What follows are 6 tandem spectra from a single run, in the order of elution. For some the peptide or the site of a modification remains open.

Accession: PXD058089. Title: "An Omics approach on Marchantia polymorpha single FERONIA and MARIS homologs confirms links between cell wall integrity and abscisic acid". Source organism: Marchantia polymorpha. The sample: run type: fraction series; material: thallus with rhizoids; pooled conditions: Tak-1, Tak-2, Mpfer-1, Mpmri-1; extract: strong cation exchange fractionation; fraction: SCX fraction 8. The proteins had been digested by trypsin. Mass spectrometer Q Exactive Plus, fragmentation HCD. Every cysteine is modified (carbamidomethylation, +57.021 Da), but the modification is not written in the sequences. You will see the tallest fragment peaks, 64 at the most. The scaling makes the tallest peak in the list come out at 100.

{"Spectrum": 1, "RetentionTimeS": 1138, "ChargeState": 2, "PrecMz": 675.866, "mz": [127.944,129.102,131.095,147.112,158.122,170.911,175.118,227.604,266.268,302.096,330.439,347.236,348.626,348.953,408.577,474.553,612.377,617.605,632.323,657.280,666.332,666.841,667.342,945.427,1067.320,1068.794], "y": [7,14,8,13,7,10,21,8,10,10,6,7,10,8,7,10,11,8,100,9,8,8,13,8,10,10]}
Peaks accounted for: no ion series assigned
Interpretation: no reliable match

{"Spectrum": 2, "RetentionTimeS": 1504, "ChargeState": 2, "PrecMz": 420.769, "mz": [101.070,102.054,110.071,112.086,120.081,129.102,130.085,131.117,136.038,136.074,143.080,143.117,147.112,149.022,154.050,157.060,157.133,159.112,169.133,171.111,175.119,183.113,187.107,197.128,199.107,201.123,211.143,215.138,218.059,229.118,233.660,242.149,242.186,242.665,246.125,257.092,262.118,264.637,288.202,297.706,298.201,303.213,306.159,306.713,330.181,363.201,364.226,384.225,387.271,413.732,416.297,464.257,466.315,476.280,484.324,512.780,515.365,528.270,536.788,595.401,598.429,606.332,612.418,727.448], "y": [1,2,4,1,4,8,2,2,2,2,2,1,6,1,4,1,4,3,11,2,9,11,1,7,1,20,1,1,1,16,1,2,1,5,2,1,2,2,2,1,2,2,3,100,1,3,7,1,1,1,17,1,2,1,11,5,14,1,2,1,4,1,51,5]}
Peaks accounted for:
147.112 → y1
303.213 → y2
416.297 → y3
515.365 → y4
612.418 → y5
306.713 → y5 2+
727.448 → y6
364.226 → y6 2+
229.118 → b2
129.102 → y1-H2O
130.085 → y1-NH3
298.201 → y5-NH3 2+
201.123 → a2
169.133 → int PV-CO
197.128 → int PV
466.315 → int PVIR
112.086 → Imm-R-NH3
Interpretation: LDPVIRK
Confidence in the match: 0.95
Mods: none | Intensity explained: 69% | Residues the ladder does not order: none

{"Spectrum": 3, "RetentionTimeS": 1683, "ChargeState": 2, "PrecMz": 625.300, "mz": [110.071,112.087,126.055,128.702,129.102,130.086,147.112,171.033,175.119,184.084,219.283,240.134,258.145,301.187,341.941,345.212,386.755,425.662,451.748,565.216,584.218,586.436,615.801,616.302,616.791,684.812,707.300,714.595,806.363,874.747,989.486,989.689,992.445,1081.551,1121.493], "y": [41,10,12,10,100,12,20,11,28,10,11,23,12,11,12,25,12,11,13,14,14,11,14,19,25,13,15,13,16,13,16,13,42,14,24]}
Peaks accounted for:
147.112 → y1
345.212 → y3
707.300 → y6
806.363 → y7
992.445 → y8
1121.493 → y9
258.145 → b2
129.102 → y1-H2O
130.086 → y1-NH3
240.134 → b2-H2O
616.791 → prec-NH3 2+
Interpretation: KEWVDSCPTK
Confidence in the match: 0.95
Mods: only the fixed ones | Intensity explained: 48% | Protein: DNA-directed RNA polymerase RpoA/D/Rpb3-type domain-containing protein (AXG93_1299s1200, A0A176WQD0) | Residues the ladder does not order: D5-C7, P8-T9

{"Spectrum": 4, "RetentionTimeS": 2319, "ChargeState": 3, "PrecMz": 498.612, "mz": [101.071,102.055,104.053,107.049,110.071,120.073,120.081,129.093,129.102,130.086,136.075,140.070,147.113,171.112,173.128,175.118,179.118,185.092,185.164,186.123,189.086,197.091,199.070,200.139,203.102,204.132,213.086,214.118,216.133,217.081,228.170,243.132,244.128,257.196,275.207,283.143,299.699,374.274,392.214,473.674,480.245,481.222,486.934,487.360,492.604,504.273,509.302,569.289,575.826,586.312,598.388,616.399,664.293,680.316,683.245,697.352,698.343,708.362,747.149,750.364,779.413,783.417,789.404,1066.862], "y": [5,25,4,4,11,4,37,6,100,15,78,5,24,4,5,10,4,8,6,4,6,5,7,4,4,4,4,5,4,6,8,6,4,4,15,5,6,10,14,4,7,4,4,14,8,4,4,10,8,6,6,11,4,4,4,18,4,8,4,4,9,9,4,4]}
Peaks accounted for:
147.113 → y1
275.207 → y2
374.274 → y3
487.360 → y4
616.399 → y5
575.826 → y9 2+
129.102 → y1-H2O
130.086 → y1-NH3
257.196 → y2-H2O
598.388 → y5-H2O
299.699 → y5-H2O 2+
213.086 → b2-H2O
569.289 → b5-H2O
697.352 → b6-H2O
698.343 → b6-NH3
102.055 → a1
203.102 → a2
492.604 → prec-H2O 3+
216.133 → int KD-CO
228.170 → int VK
243.132 → int EI
244.128 → int KD
101.071 → Imm-Q
136.075 → Imm-Y
Interpretation: ETLKDQYEIVKK
Confidence in the match: 0.98
Mods: none | Intensity explained: 61% | Protein: Legumain prodomain domain-containing protein (Mp_1g01450, A0AAF6AKD1) | Residues the ladder does not order: E1-L3, K4-Y7

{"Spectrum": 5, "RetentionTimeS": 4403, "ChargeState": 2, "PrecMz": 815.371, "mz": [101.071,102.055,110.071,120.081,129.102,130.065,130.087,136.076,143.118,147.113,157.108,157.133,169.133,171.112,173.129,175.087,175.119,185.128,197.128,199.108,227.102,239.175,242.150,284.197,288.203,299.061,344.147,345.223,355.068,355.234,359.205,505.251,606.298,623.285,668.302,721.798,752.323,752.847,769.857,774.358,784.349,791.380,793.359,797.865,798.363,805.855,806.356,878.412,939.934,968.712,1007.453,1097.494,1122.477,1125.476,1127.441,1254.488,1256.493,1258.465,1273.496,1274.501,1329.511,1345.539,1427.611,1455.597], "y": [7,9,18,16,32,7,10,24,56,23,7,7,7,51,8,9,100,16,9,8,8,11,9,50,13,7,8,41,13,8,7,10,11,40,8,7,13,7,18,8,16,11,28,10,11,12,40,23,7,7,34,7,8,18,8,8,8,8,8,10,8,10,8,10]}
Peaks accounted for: no ion series assigned
Interpretation: none found

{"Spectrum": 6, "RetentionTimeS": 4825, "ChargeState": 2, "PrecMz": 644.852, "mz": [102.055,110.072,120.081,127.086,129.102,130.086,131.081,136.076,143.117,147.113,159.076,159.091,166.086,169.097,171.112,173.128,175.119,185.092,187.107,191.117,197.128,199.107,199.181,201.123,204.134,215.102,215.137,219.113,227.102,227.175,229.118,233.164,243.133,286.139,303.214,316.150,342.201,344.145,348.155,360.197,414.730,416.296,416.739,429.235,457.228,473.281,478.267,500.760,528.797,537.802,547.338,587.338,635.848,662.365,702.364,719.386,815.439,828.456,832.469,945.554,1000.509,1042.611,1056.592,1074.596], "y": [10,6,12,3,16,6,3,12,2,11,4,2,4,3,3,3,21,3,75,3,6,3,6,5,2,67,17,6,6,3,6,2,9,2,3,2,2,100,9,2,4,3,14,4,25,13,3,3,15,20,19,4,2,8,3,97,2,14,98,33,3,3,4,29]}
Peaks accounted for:
147.113 → y1
832.469 → y7
416.739 → y7 2+
945.554 → y8
473.281 → y8 2+
1074.596 → y9
537.802 → y9 2+
215.102 → b2
344.145 → b3
457.228 → b4
129.102 → y1-H2O
130.086 → y1-NH3
815.439 → y7-NH3
1056.592 → y9-H2O
528.797 → y9-H2O 2+
187.107 → a2
316.150 → a3
635.848 → prec-H2O 2+
173.128 → int TV-CO
197.128 → int LT-H2O
201.123 → int TV
215.137 → int LT
229.118 → int DL
243.133 → int EL
102.055 → Imm-E
Interpretation: VDELTVDLEKK
Confidence in the match: 0.45